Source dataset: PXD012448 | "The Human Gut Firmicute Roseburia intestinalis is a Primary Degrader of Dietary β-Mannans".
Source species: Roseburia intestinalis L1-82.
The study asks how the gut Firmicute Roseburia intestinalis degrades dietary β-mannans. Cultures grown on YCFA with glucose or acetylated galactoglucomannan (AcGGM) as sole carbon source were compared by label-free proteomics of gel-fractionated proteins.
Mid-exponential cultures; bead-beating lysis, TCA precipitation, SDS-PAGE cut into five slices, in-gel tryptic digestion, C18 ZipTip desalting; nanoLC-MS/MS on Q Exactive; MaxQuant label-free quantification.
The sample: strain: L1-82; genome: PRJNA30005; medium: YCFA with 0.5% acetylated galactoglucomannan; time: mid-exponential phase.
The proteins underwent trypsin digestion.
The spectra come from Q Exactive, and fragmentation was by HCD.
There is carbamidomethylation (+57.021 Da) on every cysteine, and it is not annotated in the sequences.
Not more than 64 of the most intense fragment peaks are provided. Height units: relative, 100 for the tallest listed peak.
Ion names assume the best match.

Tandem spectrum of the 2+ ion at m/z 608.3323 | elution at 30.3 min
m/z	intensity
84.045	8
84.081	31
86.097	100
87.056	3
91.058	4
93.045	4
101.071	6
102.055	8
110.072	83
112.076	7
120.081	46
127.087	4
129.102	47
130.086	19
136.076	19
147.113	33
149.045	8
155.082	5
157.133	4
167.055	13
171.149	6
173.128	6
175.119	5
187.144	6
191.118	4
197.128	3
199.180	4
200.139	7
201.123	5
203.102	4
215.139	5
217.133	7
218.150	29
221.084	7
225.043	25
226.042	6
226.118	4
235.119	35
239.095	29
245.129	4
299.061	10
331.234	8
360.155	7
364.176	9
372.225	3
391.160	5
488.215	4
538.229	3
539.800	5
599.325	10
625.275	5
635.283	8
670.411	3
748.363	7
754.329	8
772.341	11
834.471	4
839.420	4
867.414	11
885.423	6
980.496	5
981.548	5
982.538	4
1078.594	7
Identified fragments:
84.045 → immonium Q-NH3
84.081 → immonium K-NH3
86.097 → immonium L/I
101.071 → immonium Q
110.072 → immonium H
120.081 → immonium F
129.102 → y1-H2O
130.086 → y1-NH3
147.113 → y1
200.139 → y2-H2O
201.123 → y2-NH3
217.133 → int(PF-CO)
218.150 → y2
235.119 → b2
245.129 → int(PF)
331.234 → y3
360.155 → int(PFD)
364.176 → b3-H2O
391.160 → int(FDQ)
488.215 → int(PFDQ)
538.229 → int(FDQF)
539.800 → y9++
599.325 → precursor-H2O++
625.275 → b5
635.283 → int(PFDQF)
748.363 → int(PFDQFI)
754.329 → b6-H2O
772.341 → b6
834.471 → y7
867.414 → b7-H2O
885.423 → b7
980.496 → b8-H2O
981.548 → y8
1078.594 → y9
Proposed sequence: HPFDQFIIAK (confident)
Mods: none
Cleavages seen: 8 of 9
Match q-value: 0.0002
Protein match: Gluconate 5-dehydrogenase (gno, C7G7L0)
Neutral mass: 1214.650 Da
Order not fixed by the main ion series: D4-Q5